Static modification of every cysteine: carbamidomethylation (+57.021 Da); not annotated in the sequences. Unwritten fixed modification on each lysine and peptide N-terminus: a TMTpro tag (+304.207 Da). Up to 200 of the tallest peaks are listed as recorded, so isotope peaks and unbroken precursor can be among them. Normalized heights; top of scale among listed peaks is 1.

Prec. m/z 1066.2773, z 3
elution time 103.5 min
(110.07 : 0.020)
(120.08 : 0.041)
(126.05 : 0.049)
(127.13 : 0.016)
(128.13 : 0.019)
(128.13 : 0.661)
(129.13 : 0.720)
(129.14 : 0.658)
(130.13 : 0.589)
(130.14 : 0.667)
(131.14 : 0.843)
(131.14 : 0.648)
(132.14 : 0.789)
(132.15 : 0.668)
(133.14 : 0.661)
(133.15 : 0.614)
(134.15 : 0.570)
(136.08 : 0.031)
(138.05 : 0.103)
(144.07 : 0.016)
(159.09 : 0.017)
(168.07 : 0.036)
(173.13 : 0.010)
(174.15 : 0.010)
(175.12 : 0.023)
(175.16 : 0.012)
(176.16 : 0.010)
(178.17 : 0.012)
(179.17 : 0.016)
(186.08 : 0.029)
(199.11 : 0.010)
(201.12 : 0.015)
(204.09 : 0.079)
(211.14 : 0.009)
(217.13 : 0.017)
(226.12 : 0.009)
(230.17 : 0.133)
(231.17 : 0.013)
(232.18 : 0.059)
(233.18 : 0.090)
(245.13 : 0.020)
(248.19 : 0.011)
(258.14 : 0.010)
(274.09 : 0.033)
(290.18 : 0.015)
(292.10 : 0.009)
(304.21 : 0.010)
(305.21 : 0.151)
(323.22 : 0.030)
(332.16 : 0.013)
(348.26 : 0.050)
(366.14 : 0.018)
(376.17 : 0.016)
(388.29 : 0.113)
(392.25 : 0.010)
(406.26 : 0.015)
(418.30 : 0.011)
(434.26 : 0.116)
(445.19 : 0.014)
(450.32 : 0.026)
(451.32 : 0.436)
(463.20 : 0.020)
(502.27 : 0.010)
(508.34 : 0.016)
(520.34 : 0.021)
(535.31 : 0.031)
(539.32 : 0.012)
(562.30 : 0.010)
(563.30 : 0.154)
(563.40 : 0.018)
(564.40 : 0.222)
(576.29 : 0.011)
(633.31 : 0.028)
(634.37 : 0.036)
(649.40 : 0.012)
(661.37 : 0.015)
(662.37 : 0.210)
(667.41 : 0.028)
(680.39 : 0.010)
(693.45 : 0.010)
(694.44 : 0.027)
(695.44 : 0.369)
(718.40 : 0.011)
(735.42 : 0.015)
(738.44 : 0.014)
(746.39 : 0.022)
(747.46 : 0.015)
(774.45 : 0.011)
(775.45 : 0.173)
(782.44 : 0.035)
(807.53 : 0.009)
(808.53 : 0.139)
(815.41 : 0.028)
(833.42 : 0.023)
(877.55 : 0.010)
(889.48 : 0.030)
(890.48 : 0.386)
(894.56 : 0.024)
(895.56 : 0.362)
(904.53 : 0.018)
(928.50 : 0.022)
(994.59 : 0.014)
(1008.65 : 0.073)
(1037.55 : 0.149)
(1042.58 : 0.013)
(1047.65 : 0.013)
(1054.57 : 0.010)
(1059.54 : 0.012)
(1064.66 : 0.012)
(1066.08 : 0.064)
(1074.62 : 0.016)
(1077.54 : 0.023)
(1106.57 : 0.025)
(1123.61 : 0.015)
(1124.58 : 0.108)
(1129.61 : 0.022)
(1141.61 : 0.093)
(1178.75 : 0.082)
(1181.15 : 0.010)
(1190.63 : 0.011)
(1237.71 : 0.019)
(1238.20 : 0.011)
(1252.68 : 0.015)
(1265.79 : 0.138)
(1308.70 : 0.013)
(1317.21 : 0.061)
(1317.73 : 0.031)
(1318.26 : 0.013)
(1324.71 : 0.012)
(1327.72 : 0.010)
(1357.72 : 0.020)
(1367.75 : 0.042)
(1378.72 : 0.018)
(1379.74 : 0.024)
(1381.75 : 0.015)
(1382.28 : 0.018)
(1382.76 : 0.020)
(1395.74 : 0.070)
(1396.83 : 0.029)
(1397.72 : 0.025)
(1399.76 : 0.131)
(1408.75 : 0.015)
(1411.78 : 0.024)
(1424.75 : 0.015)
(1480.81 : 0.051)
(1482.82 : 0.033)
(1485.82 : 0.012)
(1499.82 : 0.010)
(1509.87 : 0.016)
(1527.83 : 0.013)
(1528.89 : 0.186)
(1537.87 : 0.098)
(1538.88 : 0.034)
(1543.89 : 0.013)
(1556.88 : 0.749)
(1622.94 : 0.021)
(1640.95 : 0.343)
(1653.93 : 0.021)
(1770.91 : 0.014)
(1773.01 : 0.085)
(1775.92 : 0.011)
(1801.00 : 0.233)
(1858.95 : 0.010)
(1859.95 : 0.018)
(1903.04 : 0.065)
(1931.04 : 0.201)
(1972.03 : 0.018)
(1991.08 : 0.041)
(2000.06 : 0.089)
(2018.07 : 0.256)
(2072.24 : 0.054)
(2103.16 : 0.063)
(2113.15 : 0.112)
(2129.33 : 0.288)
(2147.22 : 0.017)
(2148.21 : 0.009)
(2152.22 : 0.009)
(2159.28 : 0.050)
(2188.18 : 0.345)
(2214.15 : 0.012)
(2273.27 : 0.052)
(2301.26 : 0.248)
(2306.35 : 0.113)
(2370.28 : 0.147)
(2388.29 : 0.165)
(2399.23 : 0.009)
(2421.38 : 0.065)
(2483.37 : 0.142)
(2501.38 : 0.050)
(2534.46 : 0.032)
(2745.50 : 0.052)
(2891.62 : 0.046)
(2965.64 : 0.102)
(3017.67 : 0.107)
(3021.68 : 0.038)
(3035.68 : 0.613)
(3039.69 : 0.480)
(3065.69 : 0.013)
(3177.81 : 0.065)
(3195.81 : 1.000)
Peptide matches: {"EEVIDFSKPFMSLGISIMIK": "99%"}
Modifications: only the fixed ones; Calculated monoisotopic mass: 3195.8109 Da; Precursor mass error: -0.3 ppm; Backbone bonds with an ion: 18 of 19; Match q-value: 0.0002; Measured neutral mass: 3195.810 Da; Residues the ladder does not order: L13-G14
Fragment ions:
mz,ion
451.32,y1
564.40,y2
695.44,y3
808.53,y4
895.56,y5
1008.65,y6
1178.75,y8
1265.79,y9
1396.83,y10
1543.89,y11
1640.95,y12
1382.28,y19++
434.26,b1
563.30,b2
662.37,b3
775.45,b4
890.48,b5
1037.55,b6
1124.58,b7
1556.88,b8
1653.93,b9
1801.00,b10
1317.21,b18++
877.55,y5-H2O
1047.65,y7-H2O
1622.94,y12-H2O
1106.57,b7-H2O
1308.70,b18-NH3++
406.26,a1
535.31,a2
634.37,a3
747.46,a4
1528.89,a8
1773.01,a10
258.14,internal SLG
332.16,internal MSL
376.17,internal PFM
463.20,internal PFMS
576.29,internal PFMSL
633.31,internal PFMSLG
649.40,internal FSK-H2O
667.41,internal FSK
782.44,internal DFSK
120.08,imm(F)
305.21,tag ion
127.13,tag reporter
128.13,tag reporter
128.13,tag reporter
129.13,tag reporter
129.14,tag reporter
130.13,tag reporter
130.14,tag reporter
131.14,tag reporter
131.14,tag reporter
132.14,tag reporter
132.15,tag reporter
133.14,tag reporter
133.15,tag reporter
134.15,tag reporter

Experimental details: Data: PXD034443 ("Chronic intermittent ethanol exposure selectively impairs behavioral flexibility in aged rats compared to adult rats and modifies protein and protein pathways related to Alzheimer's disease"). Material from Rattus norvegicus was analysed. Peptides were generated by digestion with trypsin. Analysis was carried out on Q Exactive HF.